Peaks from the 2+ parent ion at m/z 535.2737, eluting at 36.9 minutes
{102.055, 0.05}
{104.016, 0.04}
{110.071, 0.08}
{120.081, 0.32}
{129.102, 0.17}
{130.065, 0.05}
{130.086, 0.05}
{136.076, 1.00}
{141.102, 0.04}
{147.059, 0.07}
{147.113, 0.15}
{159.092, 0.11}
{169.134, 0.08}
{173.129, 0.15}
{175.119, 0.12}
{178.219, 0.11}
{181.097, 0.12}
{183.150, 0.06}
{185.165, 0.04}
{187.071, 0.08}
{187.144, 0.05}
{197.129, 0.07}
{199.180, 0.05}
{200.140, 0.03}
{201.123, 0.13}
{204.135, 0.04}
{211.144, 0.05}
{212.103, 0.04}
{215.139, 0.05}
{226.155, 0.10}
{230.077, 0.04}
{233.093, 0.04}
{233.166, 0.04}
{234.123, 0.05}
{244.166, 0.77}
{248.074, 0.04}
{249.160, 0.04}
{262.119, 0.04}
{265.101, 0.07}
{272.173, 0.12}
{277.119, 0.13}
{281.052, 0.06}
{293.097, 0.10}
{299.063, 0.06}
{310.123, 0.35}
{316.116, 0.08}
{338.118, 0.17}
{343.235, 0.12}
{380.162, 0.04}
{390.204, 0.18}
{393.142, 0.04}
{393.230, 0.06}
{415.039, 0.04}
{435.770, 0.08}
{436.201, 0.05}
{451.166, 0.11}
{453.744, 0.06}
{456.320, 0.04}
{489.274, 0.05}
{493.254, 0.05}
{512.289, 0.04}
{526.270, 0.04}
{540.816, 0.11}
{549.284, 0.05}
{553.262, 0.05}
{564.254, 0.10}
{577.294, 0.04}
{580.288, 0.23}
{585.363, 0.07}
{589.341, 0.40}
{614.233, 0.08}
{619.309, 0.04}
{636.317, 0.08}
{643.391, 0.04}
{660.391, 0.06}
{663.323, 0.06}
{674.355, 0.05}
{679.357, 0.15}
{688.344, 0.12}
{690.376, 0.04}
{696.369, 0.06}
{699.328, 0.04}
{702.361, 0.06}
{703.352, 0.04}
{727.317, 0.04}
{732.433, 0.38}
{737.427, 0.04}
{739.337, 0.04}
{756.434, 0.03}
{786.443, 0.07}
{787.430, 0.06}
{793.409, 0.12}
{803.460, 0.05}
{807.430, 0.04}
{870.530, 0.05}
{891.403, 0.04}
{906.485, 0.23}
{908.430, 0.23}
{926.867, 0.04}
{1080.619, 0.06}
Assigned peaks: y1 (147.113) | y2 (244.166) | y3 (343.235) | y4 (456.320) | y5 (585.363) | y6 (732.433) | y7 (906.485) | y7(2+) (453.744) | b2 (338.118) | b4 (614.233) | b5 (727.317) | y1-H2O (129.102) | y1-NH3 (130.086) | y2-H2O (226.155) | a2 (310.123) | prec-H2O(2+) (526.270) | int FEI (390.204) | int C[Propionamide]FE (451.166) | int FEIV (489.274) | int C[Propionamide]FEI (564.254) | Imm-E (102.055) | Imm-F (120.081) | Imm-Y (136.076)
Sequences that fit:
  YC[Propionamide]FEIVPK, strong
Elemental formula: C51H76N10O13S
Theoretical neutral mass: 1068.5314 Da
Precursor mass error: +1.3 ppm
Backbone bonds with an ion: 7 of 7
Source protein: Receptor-type tyrosine-protein phosphatase eta (PTPRJ, Q12913)
Species: Homo sapiens
Measured neutral mass: 1068.533 Da
Order not fixed by the main ion series: none

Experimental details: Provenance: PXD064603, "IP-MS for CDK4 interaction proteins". Source species: Homo sapiens. Sample details: strain: HEK-293T; material: cells; genotype: Flag-CDK4 overexpression; treatment: anti-Flag immunoprecipitation; time: 48 h after transfection; extract: Flag M2-agarose pull-down, SDS-PAGE. Proteolysis was carried out with trypsin. Note that the data were acquired on Orbitrap Fusion Lumos with HCD fragmentation.